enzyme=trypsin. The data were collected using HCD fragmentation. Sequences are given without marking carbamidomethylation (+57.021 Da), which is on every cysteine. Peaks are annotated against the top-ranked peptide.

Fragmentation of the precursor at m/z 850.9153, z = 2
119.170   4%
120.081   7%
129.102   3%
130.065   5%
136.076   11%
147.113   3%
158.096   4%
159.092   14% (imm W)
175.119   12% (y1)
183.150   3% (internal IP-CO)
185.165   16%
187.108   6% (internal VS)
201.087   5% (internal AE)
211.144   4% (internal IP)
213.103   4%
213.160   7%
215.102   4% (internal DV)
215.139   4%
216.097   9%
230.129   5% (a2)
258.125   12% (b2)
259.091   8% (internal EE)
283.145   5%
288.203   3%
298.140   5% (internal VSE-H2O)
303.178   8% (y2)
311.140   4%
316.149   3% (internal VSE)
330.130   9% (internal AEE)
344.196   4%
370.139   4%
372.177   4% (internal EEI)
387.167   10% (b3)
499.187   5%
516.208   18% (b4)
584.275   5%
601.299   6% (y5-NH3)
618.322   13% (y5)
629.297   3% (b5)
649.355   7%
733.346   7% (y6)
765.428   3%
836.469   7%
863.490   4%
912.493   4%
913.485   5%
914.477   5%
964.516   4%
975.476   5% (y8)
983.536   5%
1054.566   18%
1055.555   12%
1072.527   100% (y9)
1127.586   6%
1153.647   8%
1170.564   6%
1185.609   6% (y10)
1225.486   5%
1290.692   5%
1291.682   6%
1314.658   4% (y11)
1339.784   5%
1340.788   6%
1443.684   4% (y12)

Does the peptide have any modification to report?
None to report.

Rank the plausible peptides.
WAEEIPLEDVSEQR - 99%

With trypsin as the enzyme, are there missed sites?
The peptide contains none.

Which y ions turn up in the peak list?
y1, y2, y5, y6, y8, y9, y10, y11 and y12.